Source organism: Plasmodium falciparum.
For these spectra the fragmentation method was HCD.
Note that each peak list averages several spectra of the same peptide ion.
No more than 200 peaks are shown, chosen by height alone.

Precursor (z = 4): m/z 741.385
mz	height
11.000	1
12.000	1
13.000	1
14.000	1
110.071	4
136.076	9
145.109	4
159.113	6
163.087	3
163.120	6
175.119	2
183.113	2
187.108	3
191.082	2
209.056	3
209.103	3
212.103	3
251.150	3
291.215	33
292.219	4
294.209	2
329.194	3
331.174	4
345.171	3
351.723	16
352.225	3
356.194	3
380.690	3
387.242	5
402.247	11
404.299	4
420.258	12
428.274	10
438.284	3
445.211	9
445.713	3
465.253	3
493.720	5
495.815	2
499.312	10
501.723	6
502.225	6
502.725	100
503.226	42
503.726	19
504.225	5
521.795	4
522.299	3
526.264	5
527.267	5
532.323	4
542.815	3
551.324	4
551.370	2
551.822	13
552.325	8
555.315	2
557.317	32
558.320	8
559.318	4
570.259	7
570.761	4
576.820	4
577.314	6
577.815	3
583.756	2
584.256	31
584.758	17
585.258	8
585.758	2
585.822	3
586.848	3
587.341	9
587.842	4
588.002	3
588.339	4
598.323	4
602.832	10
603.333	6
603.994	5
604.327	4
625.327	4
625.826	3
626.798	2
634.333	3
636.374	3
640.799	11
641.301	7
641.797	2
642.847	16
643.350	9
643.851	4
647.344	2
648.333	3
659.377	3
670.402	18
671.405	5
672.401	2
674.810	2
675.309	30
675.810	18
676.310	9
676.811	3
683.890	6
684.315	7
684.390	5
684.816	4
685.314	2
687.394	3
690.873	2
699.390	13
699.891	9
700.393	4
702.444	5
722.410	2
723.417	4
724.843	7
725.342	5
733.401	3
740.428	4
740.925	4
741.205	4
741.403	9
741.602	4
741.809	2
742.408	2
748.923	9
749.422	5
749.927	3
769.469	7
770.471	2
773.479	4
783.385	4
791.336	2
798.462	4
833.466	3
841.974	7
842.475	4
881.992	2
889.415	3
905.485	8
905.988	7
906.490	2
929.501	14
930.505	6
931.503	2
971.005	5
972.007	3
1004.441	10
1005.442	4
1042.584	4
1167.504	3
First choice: [iTRAQ4plex]-RMPC[Carbamidomethyl]AEDYLSVVLNQLC[Carbamidomethyl]VLHEK[iTRAQ4plex]
Probability correct: 0.99
Formula: C123[13C]6H212N34[15N]2O37S3; Theoretical neutral mass: 2961.5118 Da; Share of listed intensity explained: 68%; Backbone bonds with an ion: 18 of 21
Ions assigned: imm(H) 110.07, imm(Y) 136.08, whole tag 145.11, int. SV-CO 159.11, int. SV 187.11, int. LH 251.15, y1 291.22, y1 13C 292.22, b4²⁺ 345.17, int. LNQ 356.19, b5²⁺ 380.69, y2-H2O 402.25, y2 420.26, b6²⁺ 445.21, b6²⁺ 13C 445.71, y6²⁺ 465.25, b7-H2O²⁺ 493.72, b7²⁺ 502.73, b7²⁺ 13C 503.23, b7²⁺ 13C2 503.73, b7²⁺ 13C3 504.23, y7²⁺ 521.80, y7²⁺ 13C 522.30, y3 557.32, y3 13C 558.32, y3 13C2 559.32, y8-H2O²⁺ 576.82, y8-NH3²⁺ 577.31, y8-NH3²⁺ 13C 577.82, b8²⁺ 584.26, b8²⁺ 13C 584.76, b8²⁺ 13C2 585.26, b8²⁺ 13C3 585.76, y8²⁺ 585.82, y9-NH3²⁺ 634.33, b9²⁺ 640.80, b9²⁺ 13C 641.30, b9²⁺ 13C2 641.80, y9²⁺ 642.85, y9²⁺ 13C 643.35, y9²⁺ 13C2 643.85, y4 670.40, y4 13C 671.41, y4 13C2 672.40, b10-H2O²⁺ 675.31, b10-H2O²⁺ 13C 675.81, b10-H2O²⁺ 13C2 676.31, b10-H2O²⁺ 13C3 676.81, b10²⁺ 684.32, b10²⁺ 13C 684.82, b10²⁺ 13C2 685.31, y10-NH3²⁺ 690.87, y10²⁺ 699.39, y10²⁺ 13C 699.89, y10²⁺ 13C2 700.39, b11-H2O²⁺ 724.84, b11-H2O²⁺ 13C 725.34, y11²⁺ 748.92, y11²⁺ 13C 749.42, y11²⁺ 13C2 749.93, y5 769.47, y5 13C 770.47, b12²⁺ 783.39, y12²⁺ 798.46, y13-NH3²⁺ 833.47, y13²⁺ 841.97, y13²⁺ 13C 842.48, b6 889.42, y6 929.50, y6 13C 930.51, y6 13C2 931.50, b7 1004.44, b7 13C 1005.44, y7 1042.58, b8 1167.50